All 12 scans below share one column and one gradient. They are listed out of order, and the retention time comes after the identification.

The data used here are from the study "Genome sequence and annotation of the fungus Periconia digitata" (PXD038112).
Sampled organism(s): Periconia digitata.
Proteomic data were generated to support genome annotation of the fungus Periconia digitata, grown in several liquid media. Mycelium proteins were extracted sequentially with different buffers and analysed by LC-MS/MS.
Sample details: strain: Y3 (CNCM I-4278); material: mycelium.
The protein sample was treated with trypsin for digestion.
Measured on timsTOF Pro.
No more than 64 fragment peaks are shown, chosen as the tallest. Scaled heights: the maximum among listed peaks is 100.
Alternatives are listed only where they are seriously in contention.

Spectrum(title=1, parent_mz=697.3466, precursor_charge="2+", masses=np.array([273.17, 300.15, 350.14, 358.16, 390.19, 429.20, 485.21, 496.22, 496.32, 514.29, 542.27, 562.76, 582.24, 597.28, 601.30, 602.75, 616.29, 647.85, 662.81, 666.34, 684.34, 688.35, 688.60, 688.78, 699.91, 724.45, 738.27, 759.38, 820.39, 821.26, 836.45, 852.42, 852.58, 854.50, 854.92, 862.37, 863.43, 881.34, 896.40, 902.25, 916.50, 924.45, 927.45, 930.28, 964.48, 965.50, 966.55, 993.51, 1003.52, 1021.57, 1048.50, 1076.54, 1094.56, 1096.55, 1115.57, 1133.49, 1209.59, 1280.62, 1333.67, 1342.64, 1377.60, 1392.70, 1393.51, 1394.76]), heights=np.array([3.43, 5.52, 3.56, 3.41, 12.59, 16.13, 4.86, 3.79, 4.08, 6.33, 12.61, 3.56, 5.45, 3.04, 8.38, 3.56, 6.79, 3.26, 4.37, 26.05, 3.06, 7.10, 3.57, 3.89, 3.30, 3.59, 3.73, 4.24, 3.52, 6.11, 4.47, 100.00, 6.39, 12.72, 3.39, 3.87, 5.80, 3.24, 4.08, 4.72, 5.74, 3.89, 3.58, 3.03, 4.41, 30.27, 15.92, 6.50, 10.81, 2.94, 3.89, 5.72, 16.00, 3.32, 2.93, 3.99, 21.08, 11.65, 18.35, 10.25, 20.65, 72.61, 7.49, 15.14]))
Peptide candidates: {"LADEIWYLAGDK": "99%"}
Peaks accounted for: 390.19 = y4; 666.34 = y6; 852.42 = y7; 965.50 = y8; 1094.56 = y9; 1209.59 = y10; 1280.62 = y11; 429.20 = b4; 542.27 = b5; 1076.54 = y9-18; 514.29 = a5; 688.35 = precursor-18^2; 358.16 = DEI internal
Eluted at 35.2 min

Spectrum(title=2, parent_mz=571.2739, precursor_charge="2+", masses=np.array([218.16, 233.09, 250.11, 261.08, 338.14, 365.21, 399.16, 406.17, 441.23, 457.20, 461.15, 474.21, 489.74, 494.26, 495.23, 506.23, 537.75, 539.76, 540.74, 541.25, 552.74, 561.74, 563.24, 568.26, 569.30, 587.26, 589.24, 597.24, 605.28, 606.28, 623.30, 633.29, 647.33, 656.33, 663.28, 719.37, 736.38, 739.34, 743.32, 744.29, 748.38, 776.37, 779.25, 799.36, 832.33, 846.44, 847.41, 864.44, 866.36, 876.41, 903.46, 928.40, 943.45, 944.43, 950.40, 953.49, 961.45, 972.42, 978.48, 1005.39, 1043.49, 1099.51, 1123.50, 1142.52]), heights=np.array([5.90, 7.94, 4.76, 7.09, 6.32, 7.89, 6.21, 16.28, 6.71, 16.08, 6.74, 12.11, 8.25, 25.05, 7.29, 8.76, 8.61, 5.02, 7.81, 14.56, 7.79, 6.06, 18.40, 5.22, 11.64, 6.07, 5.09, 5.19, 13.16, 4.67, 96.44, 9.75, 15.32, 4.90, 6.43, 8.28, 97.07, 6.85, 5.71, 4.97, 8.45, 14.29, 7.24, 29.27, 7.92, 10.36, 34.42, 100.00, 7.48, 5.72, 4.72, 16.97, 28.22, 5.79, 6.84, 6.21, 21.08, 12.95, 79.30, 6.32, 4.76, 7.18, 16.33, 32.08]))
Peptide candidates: {"YNQIEEFAK": "99%"}
Peaks accounted for: 365.21 = y3; 494.26 = y4; 623.30 = y5; 736.38 = y6; 864.44 = y7; 978.48 = y8; 489.74 = y8^2; 406.17 = b3; 605.28 = y5-18; 606.28 = y5-17; 846.44 = y7-18; 847.41 = y7-17; 961.45 = y8-17; 261.08 = b2-17; 250.11 = a2
Eluted at 19.5 min

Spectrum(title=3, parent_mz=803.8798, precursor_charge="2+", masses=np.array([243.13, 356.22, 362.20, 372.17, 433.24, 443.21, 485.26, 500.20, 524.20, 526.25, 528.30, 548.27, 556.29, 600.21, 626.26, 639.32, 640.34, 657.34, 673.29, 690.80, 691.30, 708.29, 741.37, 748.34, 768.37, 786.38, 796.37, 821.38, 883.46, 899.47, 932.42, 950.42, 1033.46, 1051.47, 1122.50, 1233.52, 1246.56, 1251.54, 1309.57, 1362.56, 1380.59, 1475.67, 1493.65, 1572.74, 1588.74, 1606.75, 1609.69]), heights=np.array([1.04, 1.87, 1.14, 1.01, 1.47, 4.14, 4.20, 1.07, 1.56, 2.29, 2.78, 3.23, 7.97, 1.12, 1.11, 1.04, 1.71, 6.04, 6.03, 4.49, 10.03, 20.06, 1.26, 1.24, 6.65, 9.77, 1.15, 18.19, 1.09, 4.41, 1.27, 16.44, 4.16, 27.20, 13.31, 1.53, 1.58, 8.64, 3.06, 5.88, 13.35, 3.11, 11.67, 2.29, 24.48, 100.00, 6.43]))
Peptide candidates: {"ILEEATELC[Carbamidomethyl]DANTK": "99%"}
Peaks accounted for: 433.24 = y4; 548.27 = y5; 708.29 = y6; 821.38 = y7; 950.42 = y8; 1051.47 = y9; 1122.50 = y10; 1251.54 = y11; 1380.59 = y12; 690.80 = y12^2; 356.22 = b3; 485.26 = b4; 556.29 = b5; 657.34 = b6; 786.38 = b7; 899.47 = b8; 932.42 = y8-18; 1033.46 = y9-18; 1475.67 = y13-18; 768.37 = b7-18; 528.30 = a5; 1606.75 = precursor; 443.21 = LEEA internal
Eluted at 24.5 min

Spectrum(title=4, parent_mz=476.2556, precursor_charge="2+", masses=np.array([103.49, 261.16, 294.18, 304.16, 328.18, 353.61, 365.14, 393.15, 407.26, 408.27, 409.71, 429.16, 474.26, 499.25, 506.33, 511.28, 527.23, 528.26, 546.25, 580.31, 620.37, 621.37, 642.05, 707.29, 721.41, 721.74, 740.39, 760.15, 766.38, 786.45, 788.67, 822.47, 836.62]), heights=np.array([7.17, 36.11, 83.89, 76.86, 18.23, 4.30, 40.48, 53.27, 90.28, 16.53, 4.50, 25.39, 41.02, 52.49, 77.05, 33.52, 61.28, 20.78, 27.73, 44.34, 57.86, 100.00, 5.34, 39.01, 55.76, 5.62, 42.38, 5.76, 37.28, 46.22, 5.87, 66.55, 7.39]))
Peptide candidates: {"ETTNVLFK": "99%"}
Peaks accounted for: 294.18 = y2; 407.26 = y3; 506.33 = y4; 620.37 = y5; 721.41 = y6; 822.47 = y7; 429.16 = b4-17; 527.23 = b5-18; 474.26 = NVLF internal
Eluted at 19.7 min

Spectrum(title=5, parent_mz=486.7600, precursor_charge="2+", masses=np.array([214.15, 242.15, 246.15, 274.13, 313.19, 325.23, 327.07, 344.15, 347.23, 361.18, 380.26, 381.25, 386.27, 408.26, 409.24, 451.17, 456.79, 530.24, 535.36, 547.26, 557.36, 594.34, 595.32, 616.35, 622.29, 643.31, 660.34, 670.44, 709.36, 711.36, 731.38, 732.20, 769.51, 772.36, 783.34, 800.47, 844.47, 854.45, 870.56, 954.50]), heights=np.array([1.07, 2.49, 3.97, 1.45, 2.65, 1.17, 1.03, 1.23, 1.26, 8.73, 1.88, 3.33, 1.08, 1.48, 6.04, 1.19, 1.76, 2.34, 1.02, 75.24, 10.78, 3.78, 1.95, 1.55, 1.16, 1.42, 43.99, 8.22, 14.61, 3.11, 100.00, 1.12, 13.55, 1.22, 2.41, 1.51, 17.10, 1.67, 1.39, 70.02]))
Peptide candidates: {"QLALWDAR": "99%"}
Peaks accounted for: 361.18 = y3; 547.26 = y4; 660.34 = y5; 731.38 = y6; 844.47 = y7; 313.19 = b3; 344.15 = y3-17; 530.24 = y4-17; 408.26 = b4-18; 409.24 = b4-17; 594.34 = b5-18; 595.32 = b5-17; 709.36 = b6-18; 214.15 = a2
Likely interfering peptide: TTVIPIISK [z=2] - 347.23 = y3; 557.36 = y5; 769.51 = y7; 870.56 = y8
Eluted at 28.1 min

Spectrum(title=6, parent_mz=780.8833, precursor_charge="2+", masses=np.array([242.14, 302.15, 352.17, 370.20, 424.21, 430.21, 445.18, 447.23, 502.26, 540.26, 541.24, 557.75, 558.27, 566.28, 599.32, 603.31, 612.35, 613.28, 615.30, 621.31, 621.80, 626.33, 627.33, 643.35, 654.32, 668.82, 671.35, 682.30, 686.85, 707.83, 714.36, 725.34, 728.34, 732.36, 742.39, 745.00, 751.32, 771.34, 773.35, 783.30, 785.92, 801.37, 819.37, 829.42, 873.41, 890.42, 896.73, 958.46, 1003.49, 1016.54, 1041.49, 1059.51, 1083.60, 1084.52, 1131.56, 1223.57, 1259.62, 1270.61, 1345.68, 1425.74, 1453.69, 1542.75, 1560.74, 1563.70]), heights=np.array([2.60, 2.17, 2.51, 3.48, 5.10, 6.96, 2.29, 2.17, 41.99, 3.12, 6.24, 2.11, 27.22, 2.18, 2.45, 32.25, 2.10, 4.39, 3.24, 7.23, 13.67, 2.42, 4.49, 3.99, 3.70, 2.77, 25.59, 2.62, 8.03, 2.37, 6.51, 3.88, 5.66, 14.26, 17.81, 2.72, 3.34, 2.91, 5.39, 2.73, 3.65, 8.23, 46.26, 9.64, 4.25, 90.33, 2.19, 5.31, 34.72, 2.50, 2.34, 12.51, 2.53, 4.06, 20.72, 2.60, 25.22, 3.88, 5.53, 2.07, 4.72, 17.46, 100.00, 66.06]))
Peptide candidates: {"GMIQQIASETPNSGK": "99%"}
Peaks accounted for: 502.26 = y5; 603.31 = y6; 732.36 = y7; 819.37 = y8; 890.42 = y9; 1003.49 = y10; 1131.56 = y11; 566.28 = y11^2; 1259.62 = y12; 686.85 = y13^2; 302.15 = b3; 430.21 = b4; 558.27 = b5; 671.35 = b6; 742.39 = b7; 829.42 = b8; 958.46 = b9; 1059.51 = b10; 1270.61 = b12; 801.37 = y8-18; 873.41 = y9-17; 621.31 = y12-18^2; 621.80 = y12-17^2; 540.26 = b5-18; 541.24 = b5-17; 654.32 = b6-17; 1041.49 = b10-18; 643.35 = a6
Eluted at 24.0 min

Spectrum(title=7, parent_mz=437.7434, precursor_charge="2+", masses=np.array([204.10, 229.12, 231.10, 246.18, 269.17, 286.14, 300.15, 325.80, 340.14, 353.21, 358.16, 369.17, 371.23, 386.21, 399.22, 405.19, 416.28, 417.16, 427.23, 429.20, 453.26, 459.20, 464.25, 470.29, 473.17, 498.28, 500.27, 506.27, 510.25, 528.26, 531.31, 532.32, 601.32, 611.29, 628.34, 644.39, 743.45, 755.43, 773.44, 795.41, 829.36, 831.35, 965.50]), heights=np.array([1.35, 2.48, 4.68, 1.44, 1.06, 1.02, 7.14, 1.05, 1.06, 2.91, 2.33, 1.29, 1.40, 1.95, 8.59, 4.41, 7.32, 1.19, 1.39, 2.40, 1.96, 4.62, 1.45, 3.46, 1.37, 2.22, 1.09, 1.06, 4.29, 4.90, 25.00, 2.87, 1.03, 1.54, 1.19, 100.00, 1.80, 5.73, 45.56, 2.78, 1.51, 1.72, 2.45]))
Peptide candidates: {"TELDAVVK": "99%"}
Peaks accounted for: 246.18 = y2; 416.28 = y4; 531.31 = y5; 644.39 = y6; 773.44 = y7; 231.10 = b2; 459.20 = b4; 755.43 = y7-18; 611.29 = b6-18; 229.12 = LD internal; 286.14 = DAV internal; 399.22 = LDAV internal
Eluted at 17.7 min

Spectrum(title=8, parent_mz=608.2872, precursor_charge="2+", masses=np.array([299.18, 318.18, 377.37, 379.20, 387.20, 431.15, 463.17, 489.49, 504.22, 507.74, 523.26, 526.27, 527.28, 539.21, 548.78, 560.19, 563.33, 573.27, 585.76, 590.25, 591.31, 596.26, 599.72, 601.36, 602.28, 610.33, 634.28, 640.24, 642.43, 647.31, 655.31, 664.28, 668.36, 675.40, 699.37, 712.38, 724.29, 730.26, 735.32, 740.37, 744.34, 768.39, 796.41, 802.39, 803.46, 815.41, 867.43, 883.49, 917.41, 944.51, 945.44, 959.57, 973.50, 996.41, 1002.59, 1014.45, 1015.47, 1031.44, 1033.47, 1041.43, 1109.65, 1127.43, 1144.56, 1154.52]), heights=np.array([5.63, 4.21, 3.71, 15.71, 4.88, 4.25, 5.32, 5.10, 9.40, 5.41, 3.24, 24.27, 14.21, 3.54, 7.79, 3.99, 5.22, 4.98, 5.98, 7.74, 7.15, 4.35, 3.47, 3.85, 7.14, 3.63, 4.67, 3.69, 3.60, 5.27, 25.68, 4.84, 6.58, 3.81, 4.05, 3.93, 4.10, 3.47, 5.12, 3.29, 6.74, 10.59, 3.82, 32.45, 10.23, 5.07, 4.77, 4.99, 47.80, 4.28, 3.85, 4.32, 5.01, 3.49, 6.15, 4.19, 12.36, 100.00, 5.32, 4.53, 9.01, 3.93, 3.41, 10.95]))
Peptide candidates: {"ALNDFEFFGR": "99%"}
Peaks accounted for: 379.20 = y3; 526.27 = y4; 655.31 = y5; 802.39 = y6; 917.41 = y7; 1031.44 = y8; 1144.56 = y9; 299.18 = b3; 1014.45 = y8-17; 539.21 = DFEF internal
Eluted at 35.1 min

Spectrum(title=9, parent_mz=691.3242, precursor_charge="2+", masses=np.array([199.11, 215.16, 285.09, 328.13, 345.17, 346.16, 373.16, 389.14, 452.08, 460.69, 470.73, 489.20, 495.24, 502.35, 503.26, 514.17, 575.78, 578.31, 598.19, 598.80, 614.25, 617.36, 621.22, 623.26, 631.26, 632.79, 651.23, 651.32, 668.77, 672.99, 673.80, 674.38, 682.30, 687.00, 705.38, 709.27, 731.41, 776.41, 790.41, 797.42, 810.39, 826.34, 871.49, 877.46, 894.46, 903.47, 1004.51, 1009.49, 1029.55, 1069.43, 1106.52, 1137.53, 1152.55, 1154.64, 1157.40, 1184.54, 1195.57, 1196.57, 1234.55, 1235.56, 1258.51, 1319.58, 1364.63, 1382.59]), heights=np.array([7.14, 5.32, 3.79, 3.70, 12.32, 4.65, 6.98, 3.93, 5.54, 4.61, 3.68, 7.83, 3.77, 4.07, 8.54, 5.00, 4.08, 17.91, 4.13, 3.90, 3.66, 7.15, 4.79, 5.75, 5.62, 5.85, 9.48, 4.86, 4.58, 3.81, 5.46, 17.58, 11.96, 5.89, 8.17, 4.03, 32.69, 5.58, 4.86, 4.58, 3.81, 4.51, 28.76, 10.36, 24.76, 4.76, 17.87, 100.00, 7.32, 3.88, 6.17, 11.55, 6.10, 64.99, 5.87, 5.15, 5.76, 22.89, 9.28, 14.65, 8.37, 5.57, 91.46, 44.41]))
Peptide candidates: {"WWDYGGDTIIR": "99%"}
Peaks accounted for: 617.36 = y5; 674.38 = y6; 731.41 = y7; 894.46 = y8; 1009.49 = y9; 1195.57 = y10; 373.16 = b2; 345.17 = a2
Eluted at 33.8 min

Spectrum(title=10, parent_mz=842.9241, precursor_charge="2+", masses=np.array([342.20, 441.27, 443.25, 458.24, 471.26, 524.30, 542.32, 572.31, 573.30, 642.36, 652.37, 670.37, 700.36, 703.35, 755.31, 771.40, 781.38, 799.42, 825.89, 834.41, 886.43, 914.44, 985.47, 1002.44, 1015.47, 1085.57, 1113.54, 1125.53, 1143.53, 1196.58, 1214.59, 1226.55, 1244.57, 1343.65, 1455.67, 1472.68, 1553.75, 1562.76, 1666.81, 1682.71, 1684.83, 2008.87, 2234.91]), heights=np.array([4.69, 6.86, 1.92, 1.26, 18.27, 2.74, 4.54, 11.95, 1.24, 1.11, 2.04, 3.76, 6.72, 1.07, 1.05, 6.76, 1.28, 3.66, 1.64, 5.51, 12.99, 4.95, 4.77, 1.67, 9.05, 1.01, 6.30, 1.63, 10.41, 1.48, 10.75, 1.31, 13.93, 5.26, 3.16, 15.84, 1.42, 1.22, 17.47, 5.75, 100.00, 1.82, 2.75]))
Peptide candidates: {"LVEVTQEDAQTPGAAR": "99%"}
Peaks accounted for: 471.26 = y5; 572.31 = y6; 700.36 = y7; 771.40 = y8; 886.43 = y9; 1015.47 = y10; 1143.53 = y11; 1244.57 = y12; 1343.65 = y13; 1472.68 = y14; 342.20 = b3; 441.27 = b4; 542.32 = b5; 670.37 = b6; 799.42 = b7; 914.44 = b8; 985.47 = b9; 1113.54 = b10; 1214.59 = b11; 1125.53 = y11-18; 1226.55 = y12-18; 1455.67 = y14-17; 1553.75 = y15-18; 524.30 = b5-18; 652.37 = b6-18; 1196.58 = b11-18; 834.41 = precursor-17^2; 1684.83 = precursor
Eluted at 17.7 min

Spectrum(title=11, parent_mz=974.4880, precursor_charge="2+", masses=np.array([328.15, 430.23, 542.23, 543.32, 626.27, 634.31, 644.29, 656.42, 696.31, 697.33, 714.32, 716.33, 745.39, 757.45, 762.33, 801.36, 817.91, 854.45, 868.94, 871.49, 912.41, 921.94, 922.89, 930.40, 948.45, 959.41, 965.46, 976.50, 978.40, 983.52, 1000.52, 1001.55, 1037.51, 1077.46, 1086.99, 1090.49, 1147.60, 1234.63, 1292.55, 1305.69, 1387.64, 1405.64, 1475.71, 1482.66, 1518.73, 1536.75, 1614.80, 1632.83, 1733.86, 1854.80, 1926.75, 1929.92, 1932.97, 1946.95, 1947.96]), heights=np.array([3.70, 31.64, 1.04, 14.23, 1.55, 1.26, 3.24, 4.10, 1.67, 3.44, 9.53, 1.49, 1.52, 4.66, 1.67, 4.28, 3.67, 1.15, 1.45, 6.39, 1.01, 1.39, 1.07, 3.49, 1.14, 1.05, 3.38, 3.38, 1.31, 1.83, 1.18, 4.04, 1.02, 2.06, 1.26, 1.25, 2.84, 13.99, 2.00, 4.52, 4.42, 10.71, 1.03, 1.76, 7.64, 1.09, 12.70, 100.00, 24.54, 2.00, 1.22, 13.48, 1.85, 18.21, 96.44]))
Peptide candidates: {"DVTPETASFENTILPSAR": "99%"}
Peaks accounted for: 430.23 = y4; 543.32 = y5; 656.42 = y6; 757.45 = y7; 871.49 = y8; 1000.52 = y9; 1147.60 = y10; 1234.63 = y11; 1305.69 = y12; 1632.83 = y15; 1733.86 = y16; 542.23 = b5; 714.32 = b7; 801.36 = b8; 948.45 = b9; 1077.46 = b10; 1292.55 = b12; 1405.64 = b13; 1518.73 = b14; 983.52 = y9-17; 1614.80 = y15-18; 696.31 = b7-18; 930.40 = b9-18; 1387.64 = b13-18; 965.46 = precursor-18^2; 1947.96 = precursor; 328.15 = TPE internal
Eluted at 34.3 min

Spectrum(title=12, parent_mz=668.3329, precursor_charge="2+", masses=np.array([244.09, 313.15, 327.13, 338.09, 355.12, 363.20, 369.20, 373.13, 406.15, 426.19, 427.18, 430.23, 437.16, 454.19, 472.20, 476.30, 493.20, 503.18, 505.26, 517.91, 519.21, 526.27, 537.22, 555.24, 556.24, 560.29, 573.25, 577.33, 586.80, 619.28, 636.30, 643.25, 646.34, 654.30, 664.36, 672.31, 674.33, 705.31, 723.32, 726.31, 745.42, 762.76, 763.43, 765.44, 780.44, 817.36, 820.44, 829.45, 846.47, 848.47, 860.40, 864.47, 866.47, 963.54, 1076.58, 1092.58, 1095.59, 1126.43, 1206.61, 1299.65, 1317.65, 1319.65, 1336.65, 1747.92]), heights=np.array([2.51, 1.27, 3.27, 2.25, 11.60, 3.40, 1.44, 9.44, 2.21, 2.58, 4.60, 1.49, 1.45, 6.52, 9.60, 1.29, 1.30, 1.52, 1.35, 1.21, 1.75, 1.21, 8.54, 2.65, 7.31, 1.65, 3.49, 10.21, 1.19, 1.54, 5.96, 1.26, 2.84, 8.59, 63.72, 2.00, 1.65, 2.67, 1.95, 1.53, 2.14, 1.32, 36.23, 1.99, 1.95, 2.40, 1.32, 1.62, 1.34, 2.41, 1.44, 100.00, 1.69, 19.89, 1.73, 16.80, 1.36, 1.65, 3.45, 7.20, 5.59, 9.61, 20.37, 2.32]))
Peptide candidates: {"ENEVTVSTITSR": "99%"}
Peaks accounted for: 363.20 = y3; 577.33 = y5; 664.36 = y6; 763.43 = y7; 864.47 = y8; 963.54 = y9; 1092.58 = y10; 1206.61 = y11; 244.09 = b2; 373.13 = b3; 472.20 = b4; 573.25 = b5; 672.31 = b6; 860.40 = b8; 560.29 = y5-17; 646.34 = y6-18; 745.42 = y7-18; 846.47 = y8-18; 355.12 = b3-18; 454.19 = b4-18; 555.24 = b5-18; 654.30 = b6-18
Eluted at 19.4 min